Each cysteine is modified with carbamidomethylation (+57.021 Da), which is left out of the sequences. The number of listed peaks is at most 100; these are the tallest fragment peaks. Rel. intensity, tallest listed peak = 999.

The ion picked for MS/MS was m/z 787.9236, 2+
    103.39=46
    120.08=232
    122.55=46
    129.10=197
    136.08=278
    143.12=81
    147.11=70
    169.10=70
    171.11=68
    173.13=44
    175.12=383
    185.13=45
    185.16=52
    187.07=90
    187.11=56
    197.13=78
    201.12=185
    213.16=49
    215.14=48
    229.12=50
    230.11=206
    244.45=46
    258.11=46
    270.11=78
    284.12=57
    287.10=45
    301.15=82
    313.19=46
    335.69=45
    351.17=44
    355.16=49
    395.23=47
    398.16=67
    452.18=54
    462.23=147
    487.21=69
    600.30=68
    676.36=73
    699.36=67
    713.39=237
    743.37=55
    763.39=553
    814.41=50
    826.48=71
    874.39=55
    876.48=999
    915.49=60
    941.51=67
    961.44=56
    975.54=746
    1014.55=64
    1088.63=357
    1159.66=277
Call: GETQALVISTLGTER (prob. 0.99)
Intensity explained: 69% | Bonds covered: 9 of 14 | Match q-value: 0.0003 | Precursor neutral mass: 1573.833 Da
Fragment annotation: 143.12 int. LG-CO; 171.11 int. LG; 173.13 int. IS-CO; 175.12 y1; 185.13 int. AL; 185.16 int. LV-CO; 187.07 b2; 197.13 int. TL-H2O; 201.12 int. IS; 213.16 int. LV; 215.14 int. TL; 230.11 int. TQ; 270.11 b3-H2O; 301.15 int. TQA; 313.19 int. QAL; 398.16 b4-H2O; 462.23 y4; 487.21 b5; 600.30 b6; 676.36 y6; 699.36 b7; 763.39 y7; 876.48 y8; 975.54 y9; 1088.63 y10; 1159.66 y11

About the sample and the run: Enzyme: trypsin. Instrument | Q Exactive HF.